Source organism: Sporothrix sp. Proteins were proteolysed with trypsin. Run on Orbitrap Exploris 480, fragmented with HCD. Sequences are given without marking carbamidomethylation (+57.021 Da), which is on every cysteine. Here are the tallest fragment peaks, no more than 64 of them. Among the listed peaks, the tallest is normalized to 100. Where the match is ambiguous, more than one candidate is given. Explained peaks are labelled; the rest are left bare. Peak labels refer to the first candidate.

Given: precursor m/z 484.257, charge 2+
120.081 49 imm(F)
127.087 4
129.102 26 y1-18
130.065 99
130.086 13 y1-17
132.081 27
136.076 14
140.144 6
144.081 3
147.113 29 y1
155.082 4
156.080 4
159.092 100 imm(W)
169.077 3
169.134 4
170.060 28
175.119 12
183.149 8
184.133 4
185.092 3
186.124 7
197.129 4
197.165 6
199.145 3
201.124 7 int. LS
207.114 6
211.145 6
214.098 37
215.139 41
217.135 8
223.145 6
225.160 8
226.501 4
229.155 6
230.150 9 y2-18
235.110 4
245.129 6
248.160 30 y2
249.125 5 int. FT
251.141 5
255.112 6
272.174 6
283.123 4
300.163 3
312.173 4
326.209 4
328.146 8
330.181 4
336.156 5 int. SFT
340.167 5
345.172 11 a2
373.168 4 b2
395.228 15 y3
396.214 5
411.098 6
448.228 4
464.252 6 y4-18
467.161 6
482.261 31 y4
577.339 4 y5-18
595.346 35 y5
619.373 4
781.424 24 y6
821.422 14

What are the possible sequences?
WWLSFTK
Probability correct: 99%

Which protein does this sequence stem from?
Actin-related protein 2/3 complex subunit 3 (ARC18, A0ABP0B996, Sporothrix eucalyptigena), residues 181 to 187 (other genes whose proteins hold it: 1).